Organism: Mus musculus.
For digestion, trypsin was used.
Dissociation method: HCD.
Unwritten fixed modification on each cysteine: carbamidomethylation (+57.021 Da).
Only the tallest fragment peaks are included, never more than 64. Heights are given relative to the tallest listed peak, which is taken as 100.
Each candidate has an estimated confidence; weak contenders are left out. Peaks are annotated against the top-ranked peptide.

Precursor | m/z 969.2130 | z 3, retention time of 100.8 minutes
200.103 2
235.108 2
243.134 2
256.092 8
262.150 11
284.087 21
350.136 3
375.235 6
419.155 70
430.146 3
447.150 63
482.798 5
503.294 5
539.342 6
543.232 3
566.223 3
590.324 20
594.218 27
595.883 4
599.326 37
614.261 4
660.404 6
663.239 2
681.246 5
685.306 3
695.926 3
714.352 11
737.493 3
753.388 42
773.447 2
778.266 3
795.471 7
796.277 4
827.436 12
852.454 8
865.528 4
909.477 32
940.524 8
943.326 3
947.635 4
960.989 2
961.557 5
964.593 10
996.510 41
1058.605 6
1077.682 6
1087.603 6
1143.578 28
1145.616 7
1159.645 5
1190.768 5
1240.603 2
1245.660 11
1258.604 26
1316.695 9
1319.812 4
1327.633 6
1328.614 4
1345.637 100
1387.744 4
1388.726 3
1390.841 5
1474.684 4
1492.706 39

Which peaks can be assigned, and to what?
{"y(5)": 599.326, "y(6) +D": 714.352, "y(7) +I": 827.436, "y(8) +I": 940.524, "y(9) +F": 1087.603, "y(11) +TG": 1245.660, "y(12) +A": 1316.695, "y(13) +A": 1387.744, "b(9)": 865.528, "b(10) +V": 964.593, "b(10)^2": 482.798, "b(11) +L": 1077.682, "b(11)^2": 539.342, "b(12) +L": 1190.768, "b(12)^2": 595.883, "b(13) +E": 1319.812, "b(13)^2": 660.404, "b(14) +A": 1390.841, "b(14)^2": 695.926, "b(16)^2 +QA": 795.471}

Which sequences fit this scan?
GVLRPGTALVLLEAQAATGFIIDPVNNR
Probability: 0.99
Could also be: n/a

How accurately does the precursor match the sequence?
The computed m/z is 969.2135; the error is therefore -0.5 ppm.

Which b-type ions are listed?
b9, b10, b11, b12, b13, b14 and b16.

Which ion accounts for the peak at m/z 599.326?
The annotation at m/z 599.326 is y(5), which stands for the last 5 residues (PVNNR), charge 1+.